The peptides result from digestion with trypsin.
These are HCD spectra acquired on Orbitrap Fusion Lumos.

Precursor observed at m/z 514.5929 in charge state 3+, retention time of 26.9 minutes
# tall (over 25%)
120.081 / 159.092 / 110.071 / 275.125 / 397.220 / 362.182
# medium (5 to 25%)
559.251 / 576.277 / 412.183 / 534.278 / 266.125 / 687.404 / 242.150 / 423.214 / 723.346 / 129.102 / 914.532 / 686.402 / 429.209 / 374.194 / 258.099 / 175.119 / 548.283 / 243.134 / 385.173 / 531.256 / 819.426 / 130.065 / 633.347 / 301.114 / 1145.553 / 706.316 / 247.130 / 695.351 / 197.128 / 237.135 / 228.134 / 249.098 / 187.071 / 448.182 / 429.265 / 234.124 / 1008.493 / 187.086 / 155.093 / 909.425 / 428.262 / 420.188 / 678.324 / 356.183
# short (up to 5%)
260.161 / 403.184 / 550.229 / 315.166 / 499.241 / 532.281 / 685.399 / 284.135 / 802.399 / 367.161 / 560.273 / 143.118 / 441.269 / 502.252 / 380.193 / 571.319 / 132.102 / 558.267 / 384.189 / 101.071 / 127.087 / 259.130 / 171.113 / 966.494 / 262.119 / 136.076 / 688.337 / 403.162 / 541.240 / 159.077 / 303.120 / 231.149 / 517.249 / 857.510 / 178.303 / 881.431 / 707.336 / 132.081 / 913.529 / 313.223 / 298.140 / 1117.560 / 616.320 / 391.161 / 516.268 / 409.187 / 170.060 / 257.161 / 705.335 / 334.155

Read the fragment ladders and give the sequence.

The neutral mass is 1540.757 Da for the 3+ precursor at m/z 514.5929.

Stepping through the y ions from the C-terminus, beginning from water plus a proton (19.018):
y1 132.102: +113.084 = L/I
y2 260.161: +128.059 = Q
y3 397.220: +137.059 = H
y4 534.278: +137.058 = H
y5 633.347: +99.069 = V
y6 819.426: +186.079 = W
y7 966.494: +147.068 = F
From the last y ion up to MH+: 575.27 = an unresolved gap

b series, N-terminal residue first, counted from a proton (1.007):
b? 315.166: +314.159 = possibly K + W (order not shown)
b? 429.209: +114.043 = N
b? 576.277: +147.068 = F
b? 723.346: +147.069 = F
b? 909.425: +186.079 = W
b? 1008.493: +99.068 = V
b? 1145.553: +137.060 = H
Remainder from the last b ion to MH+ minus water: 378.20 = an unresolved gap

What the steps support is [314.159 Da]NFFWVHHQL; they leave the rest open. Leu and Ile weigh the same, so both are written L.

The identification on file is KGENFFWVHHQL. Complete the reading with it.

314.159 = KGE (calculated 314.159)
The whole peptide comes to 1540.758 Da, against 1540.757 measured.

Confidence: near certain, 99%
What each peak is: 120.081 (imm F); 159.092 (imm W); 110.071 (imm H); 275.125 (HH internal); 397.220 (y(3)); 559.251 (b(5)-NH3); 576.277 (b(5)); 412.183 (b(4)-NH3); 534.278 (y(4)); 266.125 (HQ internal); 242.150 (y(2)-H2O); 423.214 (WVH internal); 723.346 (b(6)); 429.209 (b(4)); 374.194 (VHH internal); 548.283 (a(5)); 243.134 (y(2)-NH3); 819.426 (y(6)); 633.347 (y(5)); 301.114 (GEN internal); 1145.553 (b(9)); 706.316 (b(6)-NH3); 247.130 (HH-CO internal); 695.351 (a(6)); 237.135 (VH internal); 187.071 (GE internal); 448.182 (GENF internal); 234.124 (NF-CO internal); 1008.493 (b(8)); 909.425 (b(7)); 260.161 (y(2)); 403.184 (HHQ internal); 315.166 (b(3)); 802.399 (y(6)-NH3); 560.273 (WVHH internal); 502.252 (VHHQ internal); 380.193 (y(3)-NH3); 132.102 (y(1)); 558.267 (b(5)-H2O); 101.071 (imm Q); 259.130 (y(4)-NH3^2); 966.494 (y(7)); 262.119 (NF internal); 159.077 (GE-CO internal); 517.249 (y(4)-NH3); 881.431 (a(7)); 707.336 (y(11)^2); 298.140 (b(3)-NH3); 1117.560 (a(9)); 616.320 (y(5)-NH3); 391.161 (ENF internal); 516.268 (y(4)-H2O); 409.187 (NFF internal); 705.335 (b(6)-H2O); 334.155 (FW internal)